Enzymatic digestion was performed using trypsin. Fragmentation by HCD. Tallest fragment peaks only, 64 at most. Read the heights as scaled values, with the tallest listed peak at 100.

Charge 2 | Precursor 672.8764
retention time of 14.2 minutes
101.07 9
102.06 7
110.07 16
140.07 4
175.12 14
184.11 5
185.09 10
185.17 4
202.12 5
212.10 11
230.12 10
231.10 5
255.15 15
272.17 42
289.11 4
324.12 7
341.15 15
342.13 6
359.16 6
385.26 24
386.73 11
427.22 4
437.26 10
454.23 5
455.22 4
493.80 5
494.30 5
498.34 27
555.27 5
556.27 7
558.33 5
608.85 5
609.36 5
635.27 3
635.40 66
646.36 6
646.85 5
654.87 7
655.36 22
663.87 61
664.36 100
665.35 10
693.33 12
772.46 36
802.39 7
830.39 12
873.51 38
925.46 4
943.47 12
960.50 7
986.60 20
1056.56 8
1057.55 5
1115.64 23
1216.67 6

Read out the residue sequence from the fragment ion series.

Precursor: m/z 672.8764; charge: 2+; neutral mass: 1343.738 Da.

The y series is read from the C-terminus and starts from water plus a proton (19.018):
y1 175.12: +156.10 = R
y2 272.17: +97.05 = P
y3 385.26: +113.09 = L/I
y4 498.34: +113.08 = L/I
y5 635.40: +137.06 = H
y6 772.46: +137.06 = H
y7 873.51: +101.05 = T
y8 986.60: +113.09 = L/I
y9 1115.64: +129.04 = E
y10 1216.67: +101.03 = T
Step from the last y ion to MH+: 128.08 = Q

The b ladder begins at 1.007 (a proton) and is read from the N-terminus:
b2 230.12: +229.11 = maybe Q + T; order not shown
b3 359.16: +129.04 = E
b ion 960.50: +601.34 = a stretch of undetermined residues
Subtract the last b ion from the whole peptide (MH+, less water): 366.23 = a stretch of undetermined residues

Match = QTELTHHLLPR, mass (calc.) = 1343.731 Da. Telling L from I takes more than these masses.

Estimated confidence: very high
Fragment annotation: [(101.07, "a1"), (102.06, "imm E"), (110.07, "imm H"), (175.12, "y1"), (202.12, "a2"), (212.10, "b2-H2O"), (230.12, "b2"), (231.10, "int(TE)"), (255.15, "y2-NH3"), (272.17, "y2"), (341.15, "b3-H2O"), (342.13, "b3-NH3"), (359.16, "b3"), (385.26, "y3"), (386.73, "y6(2+)"), (437.26, "y7(2+)"), (454.23, "b4-H2O"), (455.22, "b4-NH3"), (493.80, "y8(2+)"), (494.30, "y8(2+) iso1"), (498.34, "y4"), (556.27, "b5-NH3"), (558.33, "y9(2+)"), (608.85, "y10(2+)"), (635.40, "y5"), (663.87, "parent-H2O(2+)"), (664.36, "parent-NH3(2+)"), (693.33, "b6-NH3"), (772.46, "y6"), (830.39, "b7-NH3"), (873.51, "y7"), (943.47, "b8-NH3"), (960.50, "b8"), (986.60, "y8"), (1056.56, "b9-NH3"), (1115.64, "y9"), (1216.67, "y10")]